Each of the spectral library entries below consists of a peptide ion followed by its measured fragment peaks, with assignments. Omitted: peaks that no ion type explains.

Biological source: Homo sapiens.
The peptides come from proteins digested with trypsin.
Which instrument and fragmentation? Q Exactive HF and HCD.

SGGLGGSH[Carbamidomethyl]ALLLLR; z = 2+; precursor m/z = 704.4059
117.066	100	a2
175.119	72	y1
202.082	56	b3
271.177	10	y2-NH3
288.203	30	y2
401.286	41	y3
446.790	51	y7 2+
490.308	22	y8 2+
514.369	37	y4
518.817	25	y9 2+
547.328	79	y10 2+
603.869	29	y11 2+
627.455	38	y5
632.381	45	y12 2+
660.890	22	y13 2+
682.331	12	a8
695.403	42	prec-H2O 2+
698.492	63	y6
710.317	18	b8
781.362	21	b9
892.572	41	y7
894.442	20	b10
979.610	17	y8
1007.529	18	b11
1093.648	74	y10
1120.613	13	b12
Posterior probability: 90%